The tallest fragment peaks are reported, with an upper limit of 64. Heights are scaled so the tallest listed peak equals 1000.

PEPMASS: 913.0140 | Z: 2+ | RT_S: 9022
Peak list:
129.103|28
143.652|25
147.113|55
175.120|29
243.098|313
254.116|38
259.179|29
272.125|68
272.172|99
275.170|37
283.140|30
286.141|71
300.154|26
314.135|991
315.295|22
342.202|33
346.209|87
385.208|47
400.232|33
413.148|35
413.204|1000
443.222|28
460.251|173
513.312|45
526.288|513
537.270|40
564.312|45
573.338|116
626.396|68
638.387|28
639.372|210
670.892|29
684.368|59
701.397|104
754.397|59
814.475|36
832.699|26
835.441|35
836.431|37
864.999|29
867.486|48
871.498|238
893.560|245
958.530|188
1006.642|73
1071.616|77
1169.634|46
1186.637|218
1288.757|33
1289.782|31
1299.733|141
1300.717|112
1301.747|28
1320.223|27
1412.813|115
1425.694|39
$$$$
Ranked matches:
1) [Acetyl]-AEAVLIDLSGLQLNAQK | 99%
Modified residues: acetylation on the N-terminus
Chemical formula: C80H137N21O27
Theoretical neutral mass: 1823.9993 Da
Matched intensity: 79%
Backbone bonds with an ion: 15 of 16
From protein: Purine nucleoside phosphorylase LACC1 (Lacc1, Q8BZT9)
Position in protein: 2-18
Protein's organism: Mus musculus
Neutral mass: 1824.013 Da
Order not shown by the fragments: A1-E2
What each peak is: 147.11 -> y1 | 275.17 -> y2 | 346.21 -> y3 | 460.25 -> y4 | 573.34 -> y5 | 701.40 -> y6 | 814.48 -> y7 | 871.50 -> y8 | 958.53 -> y9 | 1071.62 -> y10 | 1186.64 -> y11 | 1299.73 -> y12 | 1412.81 -> y13 | 243.10 -> b2 | 314.14 -> b3 | 413.20 -> b4 | 526.29 -> b5 | 639.37 -> b6 | 754.40 -> b7 | 867.49 -> b8 | 129.10 -> y1-H2O | 443.22 -> y4-NH3 | 684.37 -> y6-NH3 | 1169.63 -> y11-NH3 | 286.14 -> a3 | 385.21 -> a4 | 300.15 -> int. EAV | 342.20 -> int. LID

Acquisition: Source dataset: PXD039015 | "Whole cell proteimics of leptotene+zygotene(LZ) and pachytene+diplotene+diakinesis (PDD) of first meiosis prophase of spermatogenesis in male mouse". The biological material was derived from Mus musculus. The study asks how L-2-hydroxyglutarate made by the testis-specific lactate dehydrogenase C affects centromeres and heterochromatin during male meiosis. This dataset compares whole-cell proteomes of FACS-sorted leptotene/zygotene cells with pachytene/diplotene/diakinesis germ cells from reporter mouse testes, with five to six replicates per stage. Peptides were produced with trypsin as the protease. Precursors were fragmented using HCD; instrument: Q Exactive Plus.